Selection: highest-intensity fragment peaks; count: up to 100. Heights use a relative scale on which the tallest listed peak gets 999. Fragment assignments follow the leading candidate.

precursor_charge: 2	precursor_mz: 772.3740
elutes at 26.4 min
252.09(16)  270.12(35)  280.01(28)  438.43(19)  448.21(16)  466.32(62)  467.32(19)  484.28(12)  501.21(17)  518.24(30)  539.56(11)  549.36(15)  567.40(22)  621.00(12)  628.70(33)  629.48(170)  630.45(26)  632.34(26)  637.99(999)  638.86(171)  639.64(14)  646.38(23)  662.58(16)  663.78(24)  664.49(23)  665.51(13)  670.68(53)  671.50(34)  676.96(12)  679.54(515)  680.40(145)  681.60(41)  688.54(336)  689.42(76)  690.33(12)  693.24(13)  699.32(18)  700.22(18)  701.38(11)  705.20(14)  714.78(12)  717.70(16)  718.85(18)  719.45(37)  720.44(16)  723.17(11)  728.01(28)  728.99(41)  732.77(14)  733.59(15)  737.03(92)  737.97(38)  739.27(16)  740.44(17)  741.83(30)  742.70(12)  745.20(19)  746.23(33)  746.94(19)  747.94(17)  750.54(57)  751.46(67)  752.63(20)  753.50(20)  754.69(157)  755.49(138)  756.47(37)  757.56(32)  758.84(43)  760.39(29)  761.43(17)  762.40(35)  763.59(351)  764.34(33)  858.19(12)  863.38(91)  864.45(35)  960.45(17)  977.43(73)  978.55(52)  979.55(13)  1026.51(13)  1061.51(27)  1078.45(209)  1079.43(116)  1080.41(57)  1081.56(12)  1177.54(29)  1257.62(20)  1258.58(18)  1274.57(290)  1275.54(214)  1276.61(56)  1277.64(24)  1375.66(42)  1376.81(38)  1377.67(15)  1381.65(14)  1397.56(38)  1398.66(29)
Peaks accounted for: 518.24 (y4) | 632.34 (y5) | 719.45 (y6) | 863.38 (y8) | 977.43 (y9) | 1078.45 (y10) | 1177.54 (y11) | 1274.57 (y12) | 637.99 (y12++) | 1375.66 (y13) | 688.54 (y13++) | 737.03 (y14++) | 270.12 (b3) | 466.32 (b5) | 567.40 (b6) | 1397.56 (b14) | 1061.51 (y10-NH3) | 1257.62 (y12-NH3) | 679.54 (y13-H2O++) | 751.46 (b8-NH3) | 763.59 (parent-H2O++) | 467.32 (b5 iso1) | 720.44 (y6 iso1) | 752.63 (b8-NH3 iso1) | 864.45 (y8 iso1) | 978.55 (y9 iso1) | 1079.43 (y10 iso1) | 1258.58 (y12-NH3 iso1) | 1275.54 (y12 iso1) | 1376.81 (y13 iso1) | 1398.66 (b14 iso1)
Suggested sequence: APTPVTNSGSNNQEK
Chance of being right: 99%
Formula: C62H102N20O26
Calculated monoisotopic mass: 1542.7274 Da
Error: +3.9 ppm
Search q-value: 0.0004
Neutral mass: 1542.733 Da

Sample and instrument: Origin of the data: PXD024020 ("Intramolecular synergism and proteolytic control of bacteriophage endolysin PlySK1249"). The study's record names Streptococcus agalactiae FSL S3-026 and Streptococcus dysgalactiae subsp. equisimilis SK1249. Peptidoglycan digests were filtered (5 kDa) and C18-desalted; gel bands and FASP-digested fractions were trypsin-digested. Nano-LC C18 reversed phase, data-dependent HCD on Q Exactive Plus or Orbitrap Fusion. For digestion, trypsin was used. Low-resolution MS/MS; allow 0.5 m/z on fragment masses.